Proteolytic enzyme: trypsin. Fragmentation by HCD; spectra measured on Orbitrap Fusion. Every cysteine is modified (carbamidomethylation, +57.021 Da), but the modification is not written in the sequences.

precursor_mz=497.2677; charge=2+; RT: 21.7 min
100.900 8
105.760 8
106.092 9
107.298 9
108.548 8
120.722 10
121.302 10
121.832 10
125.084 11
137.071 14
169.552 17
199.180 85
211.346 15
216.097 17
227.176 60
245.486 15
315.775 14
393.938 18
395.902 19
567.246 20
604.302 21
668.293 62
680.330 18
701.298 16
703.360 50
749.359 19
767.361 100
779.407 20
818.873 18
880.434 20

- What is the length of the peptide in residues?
  A total of 9 residues.

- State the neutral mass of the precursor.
  The m/z less the proton mass (1.00728), all multiplied by 2, is 992.521 Da.

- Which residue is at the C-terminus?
  Residue: lysine (K).

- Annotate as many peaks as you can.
  567.246 y5; 668.293 y6 +T; 767.361 y7 +V; 227.176 b2 +IL; 703.360 y7-CH4SO; 199.180 a2

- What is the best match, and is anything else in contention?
  - ILVTGDM(ox)TK [high, 99%]

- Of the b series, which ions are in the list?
  b2.